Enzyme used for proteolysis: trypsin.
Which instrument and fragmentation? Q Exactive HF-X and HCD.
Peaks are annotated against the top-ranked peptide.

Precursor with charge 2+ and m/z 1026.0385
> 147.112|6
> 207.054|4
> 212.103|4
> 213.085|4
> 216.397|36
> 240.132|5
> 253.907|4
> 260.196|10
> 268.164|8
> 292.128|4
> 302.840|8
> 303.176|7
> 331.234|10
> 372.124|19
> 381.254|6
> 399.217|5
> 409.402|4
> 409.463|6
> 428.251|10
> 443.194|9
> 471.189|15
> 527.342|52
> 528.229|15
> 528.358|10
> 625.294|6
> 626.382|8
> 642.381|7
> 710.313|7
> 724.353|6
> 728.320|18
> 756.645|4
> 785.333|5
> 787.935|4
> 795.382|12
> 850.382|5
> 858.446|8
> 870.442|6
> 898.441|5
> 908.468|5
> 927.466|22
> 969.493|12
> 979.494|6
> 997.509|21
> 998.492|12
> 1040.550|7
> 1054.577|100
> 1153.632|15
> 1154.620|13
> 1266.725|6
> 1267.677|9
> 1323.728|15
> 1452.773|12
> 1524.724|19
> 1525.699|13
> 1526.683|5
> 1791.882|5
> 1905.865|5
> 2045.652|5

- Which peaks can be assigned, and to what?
  147.112 is y(1), 213.085 is internal DP, 260.196 is y(2), 268.164 is internal PVA, 331.234 is y(3), 372.124 is b(3), 428.251 is internal KEGL, 443.194 is a(4), 471.189 is b(4), 528.229 is internal PVSED, 642.381 is y(6), 710.313 is b(6)-H2O, 728.320 is b(6), 858.446 is y(8), 870.442 is a(8), 898.441 is b(8), 979.494 is b(9)-H2O, 997.509 is b(9), 1054.577 is y(10), 1153.632 is y(11), 1266.725 is y(12), 1323.728 is y(13), 1452.773 is y(14), 1524.724 is b(14), 1791.882 is b(17)

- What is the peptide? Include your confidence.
  (pyro)-QMEVKEGLVPVSEDPVAIK - very high

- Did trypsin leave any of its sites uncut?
  Number missed: 1, directly after K5.